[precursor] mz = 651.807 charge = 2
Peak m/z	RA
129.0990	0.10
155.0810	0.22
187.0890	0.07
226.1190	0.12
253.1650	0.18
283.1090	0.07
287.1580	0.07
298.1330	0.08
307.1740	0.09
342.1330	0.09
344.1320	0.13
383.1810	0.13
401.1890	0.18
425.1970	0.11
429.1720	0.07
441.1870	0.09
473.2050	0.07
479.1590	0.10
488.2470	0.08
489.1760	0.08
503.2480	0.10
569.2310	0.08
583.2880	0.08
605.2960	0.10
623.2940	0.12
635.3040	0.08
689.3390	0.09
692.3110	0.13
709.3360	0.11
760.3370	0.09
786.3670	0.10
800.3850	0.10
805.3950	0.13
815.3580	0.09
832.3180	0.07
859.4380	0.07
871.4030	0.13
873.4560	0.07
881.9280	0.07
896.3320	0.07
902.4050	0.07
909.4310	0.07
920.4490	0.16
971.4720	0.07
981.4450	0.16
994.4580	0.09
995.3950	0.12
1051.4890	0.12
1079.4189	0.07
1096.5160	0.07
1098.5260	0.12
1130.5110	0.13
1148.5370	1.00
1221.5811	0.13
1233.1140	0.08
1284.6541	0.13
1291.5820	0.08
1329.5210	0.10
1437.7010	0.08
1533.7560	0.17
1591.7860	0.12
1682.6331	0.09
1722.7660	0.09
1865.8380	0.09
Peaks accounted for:
m/z 155.0810: b2
m/z 344.1320: PMD internal
m/z 383.1810: b4
m/z 441.1870: PPMD internal
m/z 605.2960: y6
m/z 623.2940: y12++
m/z 692.3110: y7
m/z 805.3950: y8
m/z 902.4050: y9-H2O
m/z 920.4490: y9
m/z 994.4580: b10-NH3
m/z 1051.4890: y10
m/z 1098.5260: b11
m/z 1130.5110: y11-H2O
m/z 1148.5370: y11
Best candidate: GPPMDISNKASGE
ID confidence: very strong, 99%
Close rivals: none in contention
Modifications: none | Elemental formula: C53H87N15O21S | Theoretical neutral mass: 1301.5922 Da | Backbone bonds with an ion: 8 of 12 | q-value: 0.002 | Species: Homo sapiens

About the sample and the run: The sample analysed here came from Homo sapiens. Undigested sample; no protease applied. Instrument used: TripleTOF 5600.